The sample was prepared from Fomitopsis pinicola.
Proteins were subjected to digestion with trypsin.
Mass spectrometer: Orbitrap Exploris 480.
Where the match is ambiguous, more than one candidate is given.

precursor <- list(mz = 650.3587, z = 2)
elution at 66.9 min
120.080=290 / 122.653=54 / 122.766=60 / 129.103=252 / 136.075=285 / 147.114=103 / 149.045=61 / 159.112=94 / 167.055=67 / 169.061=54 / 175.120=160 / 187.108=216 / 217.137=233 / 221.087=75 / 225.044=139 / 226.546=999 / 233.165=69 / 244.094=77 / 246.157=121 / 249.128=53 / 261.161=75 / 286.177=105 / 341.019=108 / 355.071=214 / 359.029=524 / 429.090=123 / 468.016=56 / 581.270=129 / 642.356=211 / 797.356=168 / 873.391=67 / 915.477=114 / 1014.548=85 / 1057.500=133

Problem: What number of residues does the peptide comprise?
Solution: 12 amino acid residues.

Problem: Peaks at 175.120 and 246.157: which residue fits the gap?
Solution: With a residue mass of 71.037, alanine (A) matches the gap of 71.037.

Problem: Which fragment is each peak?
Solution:
175.120	y1+
246.157	y2+
642.356	y6+
915.477	y8+
1014.548	y9+
187.108	b2+
286.177	b3+
159.112	a2+

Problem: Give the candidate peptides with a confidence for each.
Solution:
  SVVVC[Carbamidomethyl]LPAIDAR: 99%

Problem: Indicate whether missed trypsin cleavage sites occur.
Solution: Zero missed sites.

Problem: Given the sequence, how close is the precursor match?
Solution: A theoretical m/z of 650.3581 puts the error at +0.9 ppm.